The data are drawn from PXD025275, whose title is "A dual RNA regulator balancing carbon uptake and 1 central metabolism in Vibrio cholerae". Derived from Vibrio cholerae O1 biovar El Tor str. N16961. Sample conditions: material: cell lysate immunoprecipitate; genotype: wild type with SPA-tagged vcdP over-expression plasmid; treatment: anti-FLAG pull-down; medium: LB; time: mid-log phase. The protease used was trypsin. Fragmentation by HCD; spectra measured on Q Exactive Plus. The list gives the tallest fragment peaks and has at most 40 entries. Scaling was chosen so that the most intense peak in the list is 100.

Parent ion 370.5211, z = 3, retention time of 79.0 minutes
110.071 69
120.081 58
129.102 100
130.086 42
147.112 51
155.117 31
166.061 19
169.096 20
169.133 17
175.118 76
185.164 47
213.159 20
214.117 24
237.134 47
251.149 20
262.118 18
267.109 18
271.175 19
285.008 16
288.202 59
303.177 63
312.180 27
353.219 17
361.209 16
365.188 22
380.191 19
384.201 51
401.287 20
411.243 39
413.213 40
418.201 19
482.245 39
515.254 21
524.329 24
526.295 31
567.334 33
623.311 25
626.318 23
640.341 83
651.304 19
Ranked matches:
1. VHFPNPDQR [very high, 99%]
Mods: none
Formula: C49H72N16O14
Monoisotopic mass: 1108.5414 Da
Intensity explained: 29%
Bonds covered: 6 of 8
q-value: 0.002
Protein: Uncharacterized protein (VC_0913, Q9KTI9)
Species: Vibrio cholerae
Annotation:
  175.12 y1 +R
  303.18 y2 +Q
  418.20 y3 +D
  515.25 y4 +P
  237.13 b2 +VH
  384.20 b3 +F
  110.07 immonium H
  120.08 immonium F